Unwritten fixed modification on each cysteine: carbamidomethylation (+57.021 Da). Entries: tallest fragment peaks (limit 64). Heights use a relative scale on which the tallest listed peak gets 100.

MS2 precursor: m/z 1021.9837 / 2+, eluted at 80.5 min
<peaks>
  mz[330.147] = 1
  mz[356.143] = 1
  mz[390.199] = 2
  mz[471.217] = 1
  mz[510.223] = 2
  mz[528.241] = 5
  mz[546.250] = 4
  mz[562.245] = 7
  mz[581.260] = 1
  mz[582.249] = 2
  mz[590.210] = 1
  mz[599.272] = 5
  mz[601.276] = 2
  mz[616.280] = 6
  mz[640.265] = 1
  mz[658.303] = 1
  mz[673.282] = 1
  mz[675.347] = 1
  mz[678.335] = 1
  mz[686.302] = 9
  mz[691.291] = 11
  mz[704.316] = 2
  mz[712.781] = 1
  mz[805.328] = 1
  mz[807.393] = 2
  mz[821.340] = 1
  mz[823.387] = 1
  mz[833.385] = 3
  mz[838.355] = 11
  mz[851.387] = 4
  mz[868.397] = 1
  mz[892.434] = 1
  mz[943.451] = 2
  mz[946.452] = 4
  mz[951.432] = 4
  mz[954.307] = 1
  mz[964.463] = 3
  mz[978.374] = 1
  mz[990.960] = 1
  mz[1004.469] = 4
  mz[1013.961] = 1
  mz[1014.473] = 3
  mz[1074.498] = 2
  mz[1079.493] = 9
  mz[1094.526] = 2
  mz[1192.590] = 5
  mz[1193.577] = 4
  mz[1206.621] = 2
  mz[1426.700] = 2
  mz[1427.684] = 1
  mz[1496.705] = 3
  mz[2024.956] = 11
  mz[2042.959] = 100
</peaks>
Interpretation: GTTGTQASFLQLFEGDDQK (confidence 0.99)
Modified residues: none
Formula: C88H135N23O33
Calculated monoisotopic mass: 2041.9593 Da
Precursor error: -3.1 ppm
Matched intensity: 74%
Cleavages seen: 11 of 18
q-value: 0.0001
Source protein: Adenylosuccinate lyase (ADSL, A3KN12)
Position in protein: 206-224
Observed mass: 2041.953 Da
Fragment matches:
- y3, 390.199
- b6-H2O, 528.241
- b6, 546.250
- y5, 562.245
- b7-H2O, 599.272
- y6-H2O, 673.282
- b8-H2O, 686.302
- y6, 691.291
- b8, 704.316
- y7-NH3, 821.340
- a9, 823.387
- b9-H2O, 833.385
- y7, 838.355
- b9, 851.387
- y16++, 892.434
- b10-H2O, 946.452
- y8, 951.432
- b10, 964.463
- y9, 1079.493
- y10, 1192.590
- y12, 1426.700
- p, 2042.959

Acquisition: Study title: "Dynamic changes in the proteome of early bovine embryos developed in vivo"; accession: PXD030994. Species: Bos taurus. Experimental condition: strain: Holstein (donor dams); material: pooled embryos; setting: developed in vivo; time: blastocyst. The peptides come from proteins digested with trypsin. Data were collected on timsTOF Pro.